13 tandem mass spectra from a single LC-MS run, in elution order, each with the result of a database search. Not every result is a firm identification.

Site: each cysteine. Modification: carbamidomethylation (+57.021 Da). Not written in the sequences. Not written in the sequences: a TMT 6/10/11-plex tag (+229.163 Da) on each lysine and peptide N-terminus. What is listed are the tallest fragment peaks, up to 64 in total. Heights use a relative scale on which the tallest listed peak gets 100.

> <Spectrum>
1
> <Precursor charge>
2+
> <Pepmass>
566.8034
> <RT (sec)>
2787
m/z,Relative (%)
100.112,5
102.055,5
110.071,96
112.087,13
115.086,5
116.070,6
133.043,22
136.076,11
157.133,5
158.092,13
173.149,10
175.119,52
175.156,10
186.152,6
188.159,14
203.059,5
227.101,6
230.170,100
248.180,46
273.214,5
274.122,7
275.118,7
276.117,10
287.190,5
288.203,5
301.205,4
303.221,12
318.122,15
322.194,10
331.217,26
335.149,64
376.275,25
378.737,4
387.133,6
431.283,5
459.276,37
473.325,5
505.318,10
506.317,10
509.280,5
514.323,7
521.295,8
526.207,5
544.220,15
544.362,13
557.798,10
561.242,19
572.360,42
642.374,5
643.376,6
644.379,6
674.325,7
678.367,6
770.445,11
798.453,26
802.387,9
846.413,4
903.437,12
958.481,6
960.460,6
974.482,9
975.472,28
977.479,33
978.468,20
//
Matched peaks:
- y1 +R, 175.119
- y2 +C, 335.149
- y4 +PE, 561.242
- y5 +L, 674.325
- y6 +Q, 802.387
- b1 +T, 331.217
- b2 +Q, 459.276
- b3 +L, 572.360
- b5 +PE, 798.453
- b6 +C, 958.481
- y1-17, 158.092
- y2-17, 318.122
- y4-17, 544.220
- a1, 303.221
- a2, 431.283
- a3, 544.362
- parent-18^2, 557.798
- int. PEC, 387.133
- Imm-E, 102.055
- Imm-R-17, 112.087
- Imm-C(cam), 133.043
- tag ion, 230.170
Ranked matches:
#1 TQLPECR (prob. 0.95)
Mass error: +1.2 ppm
Bonds covered: 5 of 6
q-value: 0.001

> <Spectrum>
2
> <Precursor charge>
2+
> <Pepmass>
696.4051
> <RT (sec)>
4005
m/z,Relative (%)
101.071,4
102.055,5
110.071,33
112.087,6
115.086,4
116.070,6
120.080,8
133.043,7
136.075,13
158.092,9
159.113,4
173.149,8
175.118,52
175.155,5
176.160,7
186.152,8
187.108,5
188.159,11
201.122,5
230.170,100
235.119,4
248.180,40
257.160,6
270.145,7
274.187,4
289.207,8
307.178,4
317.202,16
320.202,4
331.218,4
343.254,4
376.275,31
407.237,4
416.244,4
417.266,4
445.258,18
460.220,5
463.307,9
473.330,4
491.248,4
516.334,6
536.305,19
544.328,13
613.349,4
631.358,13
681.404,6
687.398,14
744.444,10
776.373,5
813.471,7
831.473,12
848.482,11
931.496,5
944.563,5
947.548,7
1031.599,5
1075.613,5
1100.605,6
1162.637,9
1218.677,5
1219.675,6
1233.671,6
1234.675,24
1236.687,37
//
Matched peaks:
- y8, 848.482
- y9 +V, 947.548
- y10 +Q, 1075.613
- b1 +S, 317.202
- b2 +Q, 445.258
- b3 +V, 544.328
- b4 +S, 631.358
- b5 +L, 744.444
- b6 +S, 831.473
- y1-18, 102.055
- y2-18, 201.122
- b4-18, 613.349
- b6-18, 813.471
- a1, 289.207
- a2, 417.266
- a3, 516.334
- parent-18^2, 687.398
- Imm-Q, 101.071
- Imm-R-17, 112.087
- tag ion, 230.170
Ranked matches:
#1 SQVSLSVRSVT (prob. 0.99)
Mass error: -1.9 ppm
Bonds covered: 6 of 10
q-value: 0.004

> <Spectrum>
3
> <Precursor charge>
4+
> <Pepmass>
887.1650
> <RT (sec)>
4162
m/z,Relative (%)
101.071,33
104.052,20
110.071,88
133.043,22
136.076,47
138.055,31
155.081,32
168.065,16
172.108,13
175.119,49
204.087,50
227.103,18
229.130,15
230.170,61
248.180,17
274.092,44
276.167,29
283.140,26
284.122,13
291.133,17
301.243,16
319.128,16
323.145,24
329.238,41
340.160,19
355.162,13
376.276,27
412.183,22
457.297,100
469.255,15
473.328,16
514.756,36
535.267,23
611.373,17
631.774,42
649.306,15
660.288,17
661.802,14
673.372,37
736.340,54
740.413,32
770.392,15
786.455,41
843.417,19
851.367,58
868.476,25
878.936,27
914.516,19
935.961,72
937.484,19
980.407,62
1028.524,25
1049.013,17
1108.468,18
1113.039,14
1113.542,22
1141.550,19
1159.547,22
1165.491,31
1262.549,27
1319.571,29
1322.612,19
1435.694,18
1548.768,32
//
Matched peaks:
- y1 +R, 175.119
- y2 +T, 276.167
- y4 +CV, 535.267
- y5 +N, 649.306
- y6 +S, 736.340
- y7 +D, 851.367
- y8 +E, 980.407
- y9 +Q, 1108.468
- y10 +G, 1165.491
- y11 +P, 1262.549
- y11^2, 631.774
- y12 +G, 1319.571
- y12^2, 660.288
- b1 +V, 329.238
- b2 +Q, 457.297
- b4 +PG, 611.373
- b5 +E, 740.413
- b6 +Q, 868.476
- b8 +CM, 1159.547
- b9 +Y, 1322.612
- b10 +I, 1435.694
- b11 +L, 1548.768
- b12^2 +H, 843.417
- b13^2 +A, 878.936
- b14^2 +N, 935.961
- b16^2 +PE, 1049.013
- b17^2 +Q, 1113.039
- b18^2 +G, 1141.550
- a1, 301.243
- int. PG, 155.081
- int. PE, 227.103
- int. QPG, 283.140
- int. PGE, 284.122
- int. HAN, 323.145
- int. QGPG, 340.160
- int. PEQ, 355.162
- int. QPGE, 412.183
- Imm-Q, 101.071
- Imm-M, 104.052
- Imm-H, 110.071
- Imm-C(cam), 133.043
- Imm-Y, 136.076
- tag ion, 230.170
- b17^2 M+1, 1113.542
Ranked matches:
#1 VQPGEQCMYILHANPEQGPGQEDSNCVTR as its M+2 isotope (prob. 0.99)
Bonds covered: 24 of 28
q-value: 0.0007

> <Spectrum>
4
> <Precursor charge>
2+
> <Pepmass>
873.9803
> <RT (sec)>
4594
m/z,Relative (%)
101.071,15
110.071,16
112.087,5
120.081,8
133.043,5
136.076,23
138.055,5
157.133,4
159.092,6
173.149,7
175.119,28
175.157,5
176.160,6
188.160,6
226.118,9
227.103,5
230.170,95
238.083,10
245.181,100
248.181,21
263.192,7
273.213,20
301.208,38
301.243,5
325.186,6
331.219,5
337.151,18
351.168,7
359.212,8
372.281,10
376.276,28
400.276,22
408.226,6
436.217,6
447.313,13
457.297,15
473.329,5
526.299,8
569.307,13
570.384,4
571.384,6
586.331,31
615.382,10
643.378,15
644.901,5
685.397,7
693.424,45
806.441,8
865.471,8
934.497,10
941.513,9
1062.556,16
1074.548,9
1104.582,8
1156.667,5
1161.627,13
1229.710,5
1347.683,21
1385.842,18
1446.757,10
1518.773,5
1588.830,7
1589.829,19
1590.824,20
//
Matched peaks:
- y1 +R, 175.119
- y6, 586.331
- y7 +V, 685.397
- y9 +QQ, 941.513
- y10 +Y, 1104.582
- y12 +GW, 1347.683
- y13 +V, 1446.757
- b1 +A, 301.208
- b2 +V, 400.276
- b3 +G, 457.297
- b4 +W, 643.378
- b5 +Y, 806.441
- b6 +Q, 934.497
- b7 +Q, 1062.556
- b8 +V, 1161.627
- y6-17, 569.307
- a1, 273.213
- a2, 372.281
- a4, 615.382
- parent-17^2, 865.471
- int. QVP, 325.186
- Imm-Q, 101.071
- Imm-R-17, 112.087
- Imm-Y, 136.076
- Imm-W, 159.092
- tag ion, 230.170
Ranked matches:
#1 AVGWYQQVPGSGLR (prob. 0.99)
Mass error: +2.5 ppm
Bonds covered: 9 of 13
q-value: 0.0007

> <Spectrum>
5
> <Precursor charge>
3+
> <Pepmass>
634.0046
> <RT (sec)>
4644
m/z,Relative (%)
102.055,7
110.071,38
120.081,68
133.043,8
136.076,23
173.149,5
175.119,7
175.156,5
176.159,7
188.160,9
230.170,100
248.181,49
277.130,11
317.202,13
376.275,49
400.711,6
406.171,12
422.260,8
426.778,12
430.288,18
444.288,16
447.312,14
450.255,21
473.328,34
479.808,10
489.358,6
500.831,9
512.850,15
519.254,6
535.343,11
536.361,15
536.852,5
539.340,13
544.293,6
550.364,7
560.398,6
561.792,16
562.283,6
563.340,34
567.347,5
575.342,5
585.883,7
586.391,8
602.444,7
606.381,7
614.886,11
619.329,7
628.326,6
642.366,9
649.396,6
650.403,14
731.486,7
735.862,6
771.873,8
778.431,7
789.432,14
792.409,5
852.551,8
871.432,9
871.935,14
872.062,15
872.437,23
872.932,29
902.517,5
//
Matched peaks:
- y1 +K, 376.275
- y3 +LC, 649.396
- y4 +E, 778.431
- y10^2, 735.862
- y11^2 +L, 792.409
- b1 +S, 317.202
- b2 +L, 430.288
- b3 +H, 567.347
- b8^2, 561.792
- parent-17^3, 628.326
- Imm-E, 102.055
- Imm-H, 110.071
- Imm-F, 120.081
- Imm-C(cam), 133.043
- tag ion, 230.170
Ranked matches:
#1 SLHTLFGDELCK plus a sodium ion in place of a proton (+21.982 Da), site not determined (prob. 0.90)

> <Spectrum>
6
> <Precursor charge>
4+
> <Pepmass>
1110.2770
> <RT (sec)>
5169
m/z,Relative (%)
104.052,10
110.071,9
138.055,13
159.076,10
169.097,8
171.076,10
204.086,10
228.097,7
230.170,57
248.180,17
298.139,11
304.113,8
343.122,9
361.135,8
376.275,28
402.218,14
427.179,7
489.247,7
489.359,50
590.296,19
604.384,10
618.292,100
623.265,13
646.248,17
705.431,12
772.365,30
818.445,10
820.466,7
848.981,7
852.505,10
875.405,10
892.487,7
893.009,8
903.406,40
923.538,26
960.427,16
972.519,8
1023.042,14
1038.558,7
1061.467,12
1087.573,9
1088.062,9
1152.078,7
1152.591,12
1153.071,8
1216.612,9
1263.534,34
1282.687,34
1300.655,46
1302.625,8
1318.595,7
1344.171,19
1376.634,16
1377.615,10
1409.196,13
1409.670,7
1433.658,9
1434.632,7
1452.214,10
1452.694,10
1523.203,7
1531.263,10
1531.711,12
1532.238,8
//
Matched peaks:
- y1 +K, 376.275
- y2 +L, 489.359
- y3 +D, 604.384
- y4 +T, 705.431
- y5 +F, 852.505
- y6 +A, 923.538
- y7 +D, 1038.558
- y9 +PF, 1282.687
- y10^2 +K, 820.466
- y11^2 +G, 848.981
- y12^2 +S, 892.487
- y13^2 +C, 972.519
- y14^2 +T, 1023.042
- y15^2 +E, 1087.573
- y16^2 +E, 1152.078
- y17^2 +E, 1216.612
- y19^2 +PA, 1300.655
- y20^2 +S, 1344.171
- y22^2 +SE, 1452.214
- y24^2 +GT, 1531.263
- b2 +GD, 402.218
- b3 +S, 489.247
- b4 +E, 618.292
- b6 +PG, 772.365
- b7 +M, 903.406
- b8 +G, 960.427
- b9 +T, 1061.467
- b11 +SD, 1263.534
- b12 +L, 1376.634
- b13 +G, 1433.658
- a4, 590.296
- int. GT, 159.076
- int. PA, 169.097
- int. PAE, 298.139
- int. TSD, 304.113
- int. GTSD, 361.135
- int. PAEE, 427.179
- Imm-M, 104.052
- tag ion, 230.170
Ranked matches:
#1 GDSEPGMGTSDLGTSESPAEEETCSGKPFDAFTDLK as its M+1 isotope (prob. 0.99)
Bonds covered: 29 of 35
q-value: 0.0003

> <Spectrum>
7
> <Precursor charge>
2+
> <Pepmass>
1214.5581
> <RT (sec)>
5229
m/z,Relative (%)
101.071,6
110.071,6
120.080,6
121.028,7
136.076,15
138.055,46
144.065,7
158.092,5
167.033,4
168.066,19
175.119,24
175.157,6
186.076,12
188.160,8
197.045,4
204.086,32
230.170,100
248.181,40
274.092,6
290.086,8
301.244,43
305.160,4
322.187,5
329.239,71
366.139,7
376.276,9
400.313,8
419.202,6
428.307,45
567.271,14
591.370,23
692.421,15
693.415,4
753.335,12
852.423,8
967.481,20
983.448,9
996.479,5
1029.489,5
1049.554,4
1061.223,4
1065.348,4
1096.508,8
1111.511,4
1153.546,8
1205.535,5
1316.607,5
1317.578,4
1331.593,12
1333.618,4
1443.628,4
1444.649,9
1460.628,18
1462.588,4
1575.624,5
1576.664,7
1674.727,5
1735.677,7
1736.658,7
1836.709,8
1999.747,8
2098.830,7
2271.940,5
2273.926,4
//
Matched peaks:
- y1 +R, 175.119
- y2 +F, 322.187
- y4 +MN, 567.271
- y6 +GE, 753.335
- y8 +MV, 983.448
- y9 +Q, 1111.511
- y11 +GY, 1331.593
- y12 +E, 1460.628
- y14 +CD, 1735.677
- y15 +T, 1836.709
- y17 +VY, 2098.830
- b1 +V, 329.239
- b2 +V, 428.307
- b3 +Y, 591.370
- b4 +T, 692.421
- b6 +CD, 967.481
- b7 +E, 1096.508
- b8 +G, 1153.546
- b9 +Y, 1316.607
- b10 +Q, 1444.649
- y1-17, 158.092
- y2-17, 305.160
- y3-17, 419.202
- y12-17, 1443.628
- a1, 301.244
- a2, 400.313
- parent-17^2, 1205.535
- Imm-Q, 101.071
- Imm-F, 120.080
- Imm-Y, 136.076
- tag ion, 230.170
Ranked matches:
#1 VVYTCDEGYQMVGEMNFR as its M+1 isotope (prob. 0.99)
Bonds covered: 13 of 17
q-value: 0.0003

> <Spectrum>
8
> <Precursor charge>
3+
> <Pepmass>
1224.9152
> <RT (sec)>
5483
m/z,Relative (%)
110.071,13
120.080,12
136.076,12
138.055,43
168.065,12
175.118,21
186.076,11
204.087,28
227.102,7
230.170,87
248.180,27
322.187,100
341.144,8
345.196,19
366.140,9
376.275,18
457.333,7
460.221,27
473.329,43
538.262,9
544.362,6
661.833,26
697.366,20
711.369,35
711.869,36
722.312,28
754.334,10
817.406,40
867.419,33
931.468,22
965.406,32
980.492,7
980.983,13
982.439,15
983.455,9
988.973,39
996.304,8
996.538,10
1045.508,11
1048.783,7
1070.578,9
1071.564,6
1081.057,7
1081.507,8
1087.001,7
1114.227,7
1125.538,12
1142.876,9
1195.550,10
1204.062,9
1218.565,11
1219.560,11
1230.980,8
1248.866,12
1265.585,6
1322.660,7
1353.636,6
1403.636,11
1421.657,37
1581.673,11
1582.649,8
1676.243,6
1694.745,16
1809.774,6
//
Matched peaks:
- y1 +R, 175.118
- y2 +F, 322.187
- y4 +TD, 538.262
- y6 +SE, 754.334
- y7 +I, 867.419
- y8 +D, 982.439
- y9 +V, 1081.507
- y10 +N, 1195.550
- y12 +PE, 1421.657
- y13 +C, 1581.673
- y14 +I, 1694.745
- y15 +D, 1809.774
- y21^2, 1353.636
- b1 +D, 345.196
- b2 +D, 460.221
- b4 +FD, 722.312
- b6 +QD, 965.406
- b7 +K, 1322.660
- b7^2, 661.833
- b8^2 +V, 711.369
- b10^2 +PD, 817.406
- b12^2 +ID, 931.468
- b13^2 +D, 988.973
- b14^2 +I, 1045.508
- b15^2 +C, 1125.538
- y12-18, 1403.636
- parent-17^3, 1218.565
- int. PE, 227.102
- int. PEN, 341.144
- int. KV, 457.333
- Imm-F, 120.080
- tag ion, 230.170
- b8^2 M+1, 711.869
Ranked matches:
#1 DDFDQDKVPDIDDICPENVDISETDFR as its M+2 isotope (prob. 0.99)
Bonds covered: 19 of 26
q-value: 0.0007

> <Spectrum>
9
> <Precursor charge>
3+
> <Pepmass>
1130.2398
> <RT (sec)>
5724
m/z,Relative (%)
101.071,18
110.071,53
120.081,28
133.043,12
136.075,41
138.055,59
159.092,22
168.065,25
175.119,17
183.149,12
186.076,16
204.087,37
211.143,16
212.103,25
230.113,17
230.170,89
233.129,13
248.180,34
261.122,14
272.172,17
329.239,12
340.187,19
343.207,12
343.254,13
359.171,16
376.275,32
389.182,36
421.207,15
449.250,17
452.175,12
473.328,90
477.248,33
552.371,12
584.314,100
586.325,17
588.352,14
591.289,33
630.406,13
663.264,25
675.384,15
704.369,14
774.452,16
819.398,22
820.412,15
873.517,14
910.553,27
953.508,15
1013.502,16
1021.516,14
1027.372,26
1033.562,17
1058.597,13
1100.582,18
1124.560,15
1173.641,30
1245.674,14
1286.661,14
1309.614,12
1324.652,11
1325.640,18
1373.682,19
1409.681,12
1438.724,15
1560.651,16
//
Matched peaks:
- y1 +R, 175.119
- y2 +P, 272.172
- y3 +A, 343.207
- y6 +PGS, 584.314
- y9 +QQI, 953.508
- y10 +F, 1100.582
- y11 +W, 1286.661
- b1 +V, 329.239
- b4 +SIT, 630.406
- b8, 1021.516
- b11 +SSN, 1309.614
- Imm-Q, 101.071
- Imm-F, 120.081
- Imm-C(cam), 133.043
- Imm-Y, 136.075
- Imm-W, 159.092
- tag ion, 230.170
Ranked matches:
#1 VSITCSGSSSNVGTGNYVTWFQQIPGSAPR as its M+2 isotope (prob. 0.80)
#2 VSITCSGSSSNVGTGN[Deamidated]YVTWFQQIPGSAPR as its M+1 isotope (prob. 0.05)

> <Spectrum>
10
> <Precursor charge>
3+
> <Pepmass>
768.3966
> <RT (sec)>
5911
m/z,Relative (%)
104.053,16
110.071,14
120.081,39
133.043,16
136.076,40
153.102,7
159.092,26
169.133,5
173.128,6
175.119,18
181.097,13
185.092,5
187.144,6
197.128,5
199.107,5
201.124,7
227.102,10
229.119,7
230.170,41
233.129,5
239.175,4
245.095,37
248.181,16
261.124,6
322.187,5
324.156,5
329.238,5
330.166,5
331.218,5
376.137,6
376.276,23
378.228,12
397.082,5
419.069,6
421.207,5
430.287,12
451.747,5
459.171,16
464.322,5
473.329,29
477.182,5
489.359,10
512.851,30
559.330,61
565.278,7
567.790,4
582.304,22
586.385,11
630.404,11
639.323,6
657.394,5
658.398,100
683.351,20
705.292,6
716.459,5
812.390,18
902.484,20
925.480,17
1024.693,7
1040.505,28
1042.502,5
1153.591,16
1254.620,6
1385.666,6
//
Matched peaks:
- y1 +R, 175.119
- y2 +F, 322.187
- y4 +PY, 582.304
- y5 +T, 683.351
- b1 +T, 331.218
- b2 +V, 430.287
- b3 +E, 559.330
- b4 +V, 658.398
- b6 +PM[Oxidation], 902.484
- y4-17, 565.278
- a4, 630.404
- int. PM[Oxidation]M, 376.137
- Imm-M, 104.053
- Imm-F, 120.081
- Imm-Y, 136.076
- tag ion, 230.170
Ranked matches:
#1 TVEVPM[Oxidation]MSIGDLVTPYFR as its M+3 isotope (prob. 0.90)
Bonds covered: 9 of 17
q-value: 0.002

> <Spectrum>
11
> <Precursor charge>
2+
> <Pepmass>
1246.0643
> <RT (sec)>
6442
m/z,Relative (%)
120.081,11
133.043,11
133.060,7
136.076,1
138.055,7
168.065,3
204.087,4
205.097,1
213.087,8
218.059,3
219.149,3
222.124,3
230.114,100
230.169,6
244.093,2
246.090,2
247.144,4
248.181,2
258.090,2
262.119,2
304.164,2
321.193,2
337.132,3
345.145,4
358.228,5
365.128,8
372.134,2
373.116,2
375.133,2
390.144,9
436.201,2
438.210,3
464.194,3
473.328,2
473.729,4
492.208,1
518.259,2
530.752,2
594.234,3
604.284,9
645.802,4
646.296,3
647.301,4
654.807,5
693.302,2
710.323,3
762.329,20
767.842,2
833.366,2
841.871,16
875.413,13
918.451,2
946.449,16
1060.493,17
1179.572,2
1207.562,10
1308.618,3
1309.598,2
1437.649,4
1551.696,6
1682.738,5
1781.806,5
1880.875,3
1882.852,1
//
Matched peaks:
- y1 +N, 133.060
- y2 +P, 230.114
- y3 +C, 390.144
- y5 +FG, 594.234
- y6 +V, 693.302
- b1 +Q, 358.228
- b2 +C, 518.259
- b3 +E, 647.301
- b4 +D, 762.329
- b5 +L, 875.413
- b6 +A, 946.449
- b7 +N, 1060.493
- b8 +F, 1207.562
- b9 +T, 1308.618
- b10 +E, 1437.649
- b11 +N, 1551.696
- y2-17, 213.087
- y3-18, 372.134
- y3-17, 373.116
- a6, 918.451
- a8, 1179.572
- int. FG, 205.097
- int. GC, 218.059
- int. VF-28, 219.149
- int. EN, 244.093
- int. VF, 247.144
- int. CP, 258.090
- int. NF, 262.119
- int. VFG, 304.164
- int. FGC, 365.128
- int. VFGC, 464.194
- int. NFTE, 492.208
- Imm-F, 120.081
- Imm-C(cam), 133.043
- tag ion, 230.169
Ranked matches:
#1 QCEDLANFTENM[Oxidation]VVFGCPN as its M+1 isotope (prob. 0.90)
Bonds covered: 16 of 18
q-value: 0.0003

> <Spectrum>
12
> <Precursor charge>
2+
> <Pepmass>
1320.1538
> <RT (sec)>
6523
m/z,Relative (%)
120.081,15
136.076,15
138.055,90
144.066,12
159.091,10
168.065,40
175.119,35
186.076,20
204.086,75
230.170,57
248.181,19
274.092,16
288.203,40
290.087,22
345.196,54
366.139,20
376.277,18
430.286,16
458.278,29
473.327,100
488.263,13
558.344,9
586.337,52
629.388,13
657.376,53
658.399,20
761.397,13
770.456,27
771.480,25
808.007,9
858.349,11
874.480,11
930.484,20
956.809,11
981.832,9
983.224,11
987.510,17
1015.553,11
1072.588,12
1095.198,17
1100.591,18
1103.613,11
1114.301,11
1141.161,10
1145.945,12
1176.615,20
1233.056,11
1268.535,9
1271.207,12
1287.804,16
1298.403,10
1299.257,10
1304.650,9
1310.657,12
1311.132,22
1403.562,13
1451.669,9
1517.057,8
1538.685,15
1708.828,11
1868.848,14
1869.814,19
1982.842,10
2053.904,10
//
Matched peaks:
- y1 +R, 175.119
- y2 +L, 288.203
- y5 +VLE, 629.388
- y10, 1176.615
- y12 +CD, 1451.669
- y15 +GIS, 1708.828
- y16 +C, 1868.848
- b1 +D, 345.196
- b2 +L, 458.278
- b3 +Q, 586.337
- b4 +A, 657.376
- b5 +I, 770.456
- b6 +C, 930.484
- b7 +G, 987.510
- b8 +I, 1100.591
- a2, 430.286
- a3, 558.344
- parent-18^2, 1310.657
- parent-17^2, 1311.132
- tag ion, 230.170
Ranked matches:
#1 DLQAICGISCDELSSMVLELR as its M+1 isotope (prob. 0.99)
Bonds covered: 13 of 20
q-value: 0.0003

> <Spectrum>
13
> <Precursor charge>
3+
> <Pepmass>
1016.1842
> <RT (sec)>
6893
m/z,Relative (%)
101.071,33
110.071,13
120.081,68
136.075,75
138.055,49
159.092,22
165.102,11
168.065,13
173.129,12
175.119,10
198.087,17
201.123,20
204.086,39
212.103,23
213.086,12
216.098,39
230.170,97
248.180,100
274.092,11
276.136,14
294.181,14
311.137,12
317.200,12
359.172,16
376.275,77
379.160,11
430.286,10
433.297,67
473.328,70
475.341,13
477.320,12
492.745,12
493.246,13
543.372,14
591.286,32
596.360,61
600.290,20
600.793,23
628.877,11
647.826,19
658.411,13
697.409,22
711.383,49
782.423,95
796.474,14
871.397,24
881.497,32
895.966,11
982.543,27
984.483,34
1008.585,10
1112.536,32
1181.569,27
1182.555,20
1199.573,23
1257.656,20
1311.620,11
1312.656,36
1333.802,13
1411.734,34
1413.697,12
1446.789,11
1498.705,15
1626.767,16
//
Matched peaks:
- y1 +K, 376.275
- y2 +G, 433.297
- y3 +Y, 596.360
- y4 +D, 711.383
- y5 +A, 782.423
- y6 +V, 881.497
- y7 +T, 982.543
- y9 +FQ, 1257.656
- b6, 871.397
- b7 +L, 984.483
- b8 +Q, 1112.536
- b9 +S, 1199.573
- b10 +L, 1312.656
- b11 +V, 1411.734
- b9-18, 1181.569
- b9-17, 1182.555
- int. SL-28, 173.129
- int. QS-18, 198.087
- int. SL, 201.123
- int. QS, 216.098
- int. FQ, 276.136
- int. YF, 311.137
- int. SQY, 379.160
- Imm-Q, 101.071
- Imm-F, 120.081
- Imm-Y, 136.075
- tag ion, 230.170
Ranked matches:
#1 QAEESN[Ammonia-loss]LQSLVSQYFQTVADYGK (prob. 0.50)
#2 Q[Ammonia-loss]AEESNLQSLVSQYFQTVADYGK (prob. 0.15)

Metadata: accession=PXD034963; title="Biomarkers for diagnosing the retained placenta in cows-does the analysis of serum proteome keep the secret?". This one is from Bos taurus. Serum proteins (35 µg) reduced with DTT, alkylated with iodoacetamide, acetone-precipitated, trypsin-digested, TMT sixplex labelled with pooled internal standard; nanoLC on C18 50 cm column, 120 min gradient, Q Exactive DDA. Sample details: material: serum; time: 12-24 h after calving; mixed groups: retained placenta and physiologic puerperium samples plus pooled internal standard. The protease used was trypsin. Data were collected on Q Exactive.